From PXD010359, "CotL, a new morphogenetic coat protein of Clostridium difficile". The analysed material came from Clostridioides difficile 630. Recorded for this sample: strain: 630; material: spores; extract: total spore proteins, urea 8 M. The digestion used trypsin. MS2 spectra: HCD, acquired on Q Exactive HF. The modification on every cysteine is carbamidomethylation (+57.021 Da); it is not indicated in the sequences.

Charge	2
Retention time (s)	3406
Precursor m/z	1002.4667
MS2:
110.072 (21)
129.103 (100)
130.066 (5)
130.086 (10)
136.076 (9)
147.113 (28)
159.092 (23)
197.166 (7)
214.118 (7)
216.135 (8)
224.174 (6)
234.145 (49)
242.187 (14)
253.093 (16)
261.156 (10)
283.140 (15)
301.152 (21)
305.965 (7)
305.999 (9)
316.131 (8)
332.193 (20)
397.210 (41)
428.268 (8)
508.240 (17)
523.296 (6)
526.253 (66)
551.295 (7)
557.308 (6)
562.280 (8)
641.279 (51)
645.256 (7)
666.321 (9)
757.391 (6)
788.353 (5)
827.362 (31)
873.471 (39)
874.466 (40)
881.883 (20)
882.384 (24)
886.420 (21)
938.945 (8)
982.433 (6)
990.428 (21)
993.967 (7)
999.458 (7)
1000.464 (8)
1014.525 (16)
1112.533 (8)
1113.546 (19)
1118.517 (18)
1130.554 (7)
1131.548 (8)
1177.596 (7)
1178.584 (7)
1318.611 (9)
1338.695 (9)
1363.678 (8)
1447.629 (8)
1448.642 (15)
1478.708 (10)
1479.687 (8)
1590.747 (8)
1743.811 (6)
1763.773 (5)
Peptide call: KLWEEAEKYWDEYSK - 0.90
Chemical formula: C94H130N20O29
Calculated monoisotopic mass: 2002.9313 Da
Error: -6.2 ppm
Explained intensity: 61%
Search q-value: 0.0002
Source protein: Uncharacterized protein (CD630_15810, Q186D6)
Residues: 95-109
Residues the ladder does not order: K1-L2
Ion assignments: 129.10: y1-H2O, 130.09: y1-NH3, 136.08: imm Y, 147.11: y1, 159.09: imm W, 216.14: y2-H2O, 224.17: b2-H2O, 234.15: y2, 242.19: b2, 316.13: int(WE), 397.21: y3, 428.27: b3, 508.24: y4-H2O, 526.25: y4, 557.31: b4, 641.28: y5, 757.39: b6, 827.36: y6, 881.88: y13^2, 882.38: y13^2 isotope, 990.43: y7, 993.97: prec-NH3^2, 1014.53: b8, 1118.52: y8, 1177.60: b9, 1318.61: y10, 1363.68: b10, 1447.63: y11, 1478.71: b11